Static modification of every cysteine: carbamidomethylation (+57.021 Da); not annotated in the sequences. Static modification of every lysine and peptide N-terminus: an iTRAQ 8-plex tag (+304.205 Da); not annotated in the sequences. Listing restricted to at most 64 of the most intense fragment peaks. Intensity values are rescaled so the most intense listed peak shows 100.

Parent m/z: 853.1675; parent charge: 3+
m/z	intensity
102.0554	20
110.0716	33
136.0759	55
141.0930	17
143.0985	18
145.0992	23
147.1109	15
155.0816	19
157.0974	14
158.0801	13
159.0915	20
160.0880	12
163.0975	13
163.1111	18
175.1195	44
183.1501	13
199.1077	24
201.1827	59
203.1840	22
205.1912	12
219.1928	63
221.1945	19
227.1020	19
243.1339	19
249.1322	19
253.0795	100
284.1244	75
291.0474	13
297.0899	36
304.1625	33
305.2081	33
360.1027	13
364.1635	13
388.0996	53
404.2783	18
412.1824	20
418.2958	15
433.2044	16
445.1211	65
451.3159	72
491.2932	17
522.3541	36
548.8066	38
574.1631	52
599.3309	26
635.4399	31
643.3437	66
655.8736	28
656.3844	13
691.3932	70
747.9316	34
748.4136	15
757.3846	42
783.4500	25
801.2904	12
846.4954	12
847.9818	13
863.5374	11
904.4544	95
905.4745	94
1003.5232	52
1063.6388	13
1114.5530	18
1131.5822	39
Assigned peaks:
mz,ion
451.3159,y1 +K
522.3541,y2 +A
635.4399,y3 +L
863.5374,y5 +DI
1063.6388,y7 +AE
491.2932,b3++ +EKD
548.8066,b4++ +D
599.3309,b5++ +T
655.8736,b6++ +I
691.3932,b7++ +A
747.9316,b8++ +L
783.4500,b9++ +A
847.9818,b10++ +E
905.4745,b11++ +D
102.0554,imm(E)
Top hit: EKDDTIALAEDILAK
Match probability: 0.99
Modified residues: only the fixed ones | Elemental formula: C92[13C]21H193N26[15N]3O36 | Explained intensity: 26% | Bond coverage: 12 of 14 | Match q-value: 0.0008 | Source protein: Putative microtubule-actin cross-linking factor 1 isoform X7 (C7M84_001425, A0A423TTQ8) | Precursor neutral mass: 2556.481 Da

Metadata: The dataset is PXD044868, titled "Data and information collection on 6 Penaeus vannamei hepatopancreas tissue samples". Species of origin: Penaeus vannamei. Sample conditions: material: hepatopancreas; treatment: white spot syndrome virus infection; time: 12 h post infection. Proteolysis: trypsin. Tandem mass spectra were obtained on Q Exactive HF.